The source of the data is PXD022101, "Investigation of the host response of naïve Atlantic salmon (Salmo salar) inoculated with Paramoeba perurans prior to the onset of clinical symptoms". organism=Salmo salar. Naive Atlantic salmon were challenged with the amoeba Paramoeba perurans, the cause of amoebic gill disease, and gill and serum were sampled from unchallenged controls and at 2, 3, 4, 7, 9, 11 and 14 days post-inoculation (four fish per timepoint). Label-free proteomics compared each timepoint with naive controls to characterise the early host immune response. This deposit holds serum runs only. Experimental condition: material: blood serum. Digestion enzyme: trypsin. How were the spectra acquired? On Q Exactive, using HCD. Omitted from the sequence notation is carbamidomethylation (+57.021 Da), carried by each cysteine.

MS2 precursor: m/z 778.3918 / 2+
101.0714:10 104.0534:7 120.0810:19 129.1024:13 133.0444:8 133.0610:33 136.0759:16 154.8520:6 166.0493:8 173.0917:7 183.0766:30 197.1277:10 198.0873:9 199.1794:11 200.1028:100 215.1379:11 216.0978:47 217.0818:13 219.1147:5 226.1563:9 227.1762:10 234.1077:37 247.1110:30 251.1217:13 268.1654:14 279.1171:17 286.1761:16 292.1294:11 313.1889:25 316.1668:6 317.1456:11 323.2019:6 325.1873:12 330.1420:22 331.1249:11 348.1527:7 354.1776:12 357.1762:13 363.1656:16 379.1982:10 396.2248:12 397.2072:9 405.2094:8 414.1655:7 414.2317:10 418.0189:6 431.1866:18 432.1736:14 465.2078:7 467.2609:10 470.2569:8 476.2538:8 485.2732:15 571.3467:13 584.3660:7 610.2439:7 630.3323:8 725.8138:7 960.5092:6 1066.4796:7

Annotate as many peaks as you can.
133.0610 (y1 +N), 234.1077 (y2 +T), 348.1527 (y3 +N), 200.1028 (b2 +AQ), 313.1889 (b3 +L), 414.2317 (b4 +T), 485.2732 (b5 +A), 960.5092 (b9), 216.0978 (y2-H2O), 217.0818 (y2-NH3), 330.1420 (y3-H2O), 331.1249 (y3-NH3), 431.1866 (y4-H2O), 432.1736 (y4-NH3), 183.0766 (b2-NH3), 396.2248 (b4-H2O), 397.2072 (b4-NH3), 467.2609 (b5-H2O), 173.0917 (internal TA), 197.1277 (internal LT-H2O), 215.1379 (internal LT), 219.1147 (internal AF), 268.1654 (internal LTA-H2O), 286.1761 (internal LTA), 292.1294 (internal YQ), 317.1456 (internal TNT), 363.1656 (internal YQA), 476.2538 (internal ALYQ), 101.0714 (imm(Q)), 120.0810 (imm(F)), 136.0759 (imm(Y))

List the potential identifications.
AQLTALYQAFTNTN (secure, 99%)

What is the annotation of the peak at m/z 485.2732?
The peak at m/z 485.2732 is b5: the first 5 residues (AQLTA), charge 1+.